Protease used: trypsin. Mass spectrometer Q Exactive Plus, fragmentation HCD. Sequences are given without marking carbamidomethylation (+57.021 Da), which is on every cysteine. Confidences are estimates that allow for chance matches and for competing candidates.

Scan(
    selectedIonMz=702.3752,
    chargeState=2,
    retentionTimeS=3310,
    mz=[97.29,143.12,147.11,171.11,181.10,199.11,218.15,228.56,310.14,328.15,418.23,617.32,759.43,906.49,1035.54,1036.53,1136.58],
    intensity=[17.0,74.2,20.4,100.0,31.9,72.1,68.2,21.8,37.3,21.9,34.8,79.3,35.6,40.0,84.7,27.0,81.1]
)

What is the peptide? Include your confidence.
* GLPTEFIEVAEAK, very strong, 99%

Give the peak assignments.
[(147.11, "y(1)"), (218.15, "y(2)"), (418.23, "y(4)"), (759.43, "y(7)"), (906.49, "y(8)"), (1035.54, "y(9)"), (1136.58, "y(10)"), (617.32, "y(11)²⁺"), (171.11, "b(2)"), (143.12, "a(2)"), (181.10, "PT-H2O internal"), (199.11, "PT internal"), (310.14, "PTE-H2O internal"), (328.15, "PTE internal")]